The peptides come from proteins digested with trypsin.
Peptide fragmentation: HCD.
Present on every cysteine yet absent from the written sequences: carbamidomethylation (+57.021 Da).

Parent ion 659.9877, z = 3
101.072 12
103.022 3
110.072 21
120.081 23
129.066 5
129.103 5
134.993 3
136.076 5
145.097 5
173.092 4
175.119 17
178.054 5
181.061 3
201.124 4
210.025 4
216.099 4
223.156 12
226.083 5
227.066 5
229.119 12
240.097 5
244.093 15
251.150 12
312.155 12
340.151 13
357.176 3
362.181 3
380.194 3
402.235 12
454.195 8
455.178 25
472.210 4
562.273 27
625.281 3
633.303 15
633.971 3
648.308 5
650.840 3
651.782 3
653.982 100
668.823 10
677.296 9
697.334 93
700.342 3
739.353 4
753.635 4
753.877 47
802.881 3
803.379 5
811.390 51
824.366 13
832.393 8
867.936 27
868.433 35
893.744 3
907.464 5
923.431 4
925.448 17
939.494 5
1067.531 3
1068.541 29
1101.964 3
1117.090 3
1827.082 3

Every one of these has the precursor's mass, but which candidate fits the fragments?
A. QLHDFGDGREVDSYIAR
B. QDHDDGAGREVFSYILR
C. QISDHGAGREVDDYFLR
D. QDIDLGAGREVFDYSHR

The answer is D, QDIDLGAGREVFDYSHR. Series b and y, matched ions: 2 for A, 4 for B, 3 for C and 15 for D.

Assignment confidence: confident
Marked peaks: 653.982 -> precursor-H2O+++, 697.334 -> y12++, 811.390 -> y14++, 753.877 -> y13++, 868.433 -> y15++ iso1, 562.273 -> y4, 867.936 -> y15++, 455.178 -> b4-NH3, 120.081 -> imm. F, 110.072 -> imm. H, 925.448 -> y16++, 175.119 -> y1, 244.093 -> b2, 633.303 -> y10++, 824.366 -> y6, 340.151 -> b3-NH3, 229.119 -> int. DI, 101.072 -> a1, 668.823 -> y11++, 677.296 -> y5, 454.195 -> b4-H2O, 227.066 -> b2-NH3, 136.076 -> imm. Y, 129.066 -> int. GA, 803.379 -> y14-NH3++ iso1, 226.083 -> b2-H2O, 216.099 -> a2, 201.124 -> int. DI-CO, 472.210 -> b4, 923.431 -> y7, 625.281 -> b6-NH3, 357.176 -> b3, 802.881 -> y14-NH3++